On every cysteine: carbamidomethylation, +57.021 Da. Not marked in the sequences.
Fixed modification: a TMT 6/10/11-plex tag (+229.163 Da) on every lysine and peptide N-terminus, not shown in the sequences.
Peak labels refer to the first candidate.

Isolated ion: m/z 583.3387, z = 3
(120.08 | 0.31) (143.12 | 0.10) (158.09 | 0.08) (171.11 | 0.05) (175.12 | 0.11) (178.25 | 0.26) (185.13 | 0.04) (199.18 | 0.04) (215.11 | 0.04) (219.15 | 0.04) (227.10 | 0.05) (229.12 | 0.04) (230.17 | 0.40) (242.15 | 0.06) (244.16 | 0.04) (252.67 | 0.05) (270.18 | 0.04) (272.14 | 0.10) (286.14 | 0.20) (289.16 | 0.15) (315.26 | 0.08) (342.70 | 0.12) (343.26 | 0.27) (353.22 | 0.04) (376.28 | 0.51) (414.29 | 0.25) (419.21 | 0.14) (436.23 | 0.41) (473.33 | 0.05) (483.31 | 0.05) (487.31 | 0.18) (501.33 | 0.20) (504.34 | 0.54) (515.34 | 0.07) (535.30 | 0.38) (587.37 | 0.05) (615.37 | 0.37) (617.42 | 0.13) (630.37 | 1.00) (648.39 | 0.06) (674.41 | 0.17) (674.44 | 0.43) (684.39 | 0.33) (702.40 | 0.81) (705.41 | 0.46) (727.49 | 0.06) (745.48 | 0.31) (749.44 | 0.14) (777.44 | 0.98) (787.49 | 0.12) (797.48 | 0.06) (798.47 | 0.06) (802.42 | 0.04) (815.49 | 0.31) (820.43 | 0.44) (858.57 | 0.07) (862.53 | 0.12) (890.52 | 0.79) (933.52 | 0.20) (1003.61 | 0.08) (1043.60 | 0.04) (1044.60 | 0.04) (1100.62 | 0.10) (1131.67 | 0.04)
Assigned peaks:
120.08,imm(F)
143.12,int GL-CO
158.09,y(1)-NH3
171.11,int GL
175.12,y(1)
215.11,y(2)-NH3
229.12,int LD
230.17,intact tag
270.18,int GLV
272.14,y(3)-NH3
286.14,int LDG
289.16,y(3)
315.26,a(1)
343.26,b(1)
414.29,b(2)
419.21,y(4)-NH3
436.23,y(4)
473.33,a(3)
483.31,b(3)-H2O
501.33,b(3)
535.30,y(5)
587.37,a(4)
615.37,b(4)
648.39,y(6)
674.41,a(5)
684.39,b(5)-H2O
702.40,b(5)
705.41,y(7)
787.49,a(6)
797.48,b(6)-H2O
802.42,y(8)-H2O
815.49,b(6)
820.43,y(8)
933.52,y(9)
1043.60,b(8)
1044.60,b(8) 13C
1100.62,b(9)
Peptide: LASNSLLDGLVFGGR
Est. probability: 99%
Molecular formula: C75[13C]4H131N20[15N]O23; Precursor mass error: +6.4 ppm; Share of listed intensity explained: 53%; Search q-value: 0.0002; Protein: L-aspartate oxidase (Dhaf_0157, B8FZE2); Protein positions: 382-396

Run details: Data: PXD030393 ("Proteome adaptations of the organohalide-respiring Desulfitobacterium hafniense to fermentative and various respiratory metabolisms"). This sample is of Desulfitobacterium hafniense DCB-2 origin. Conditions of this sample: strain: DCB-2; material: cells; extract: OFF-Gel peptide fraction; fraction: 07. Digestion protease: trypsin. Which instrument and fragmentation? Orbitrap Fusion Lumos and HCD.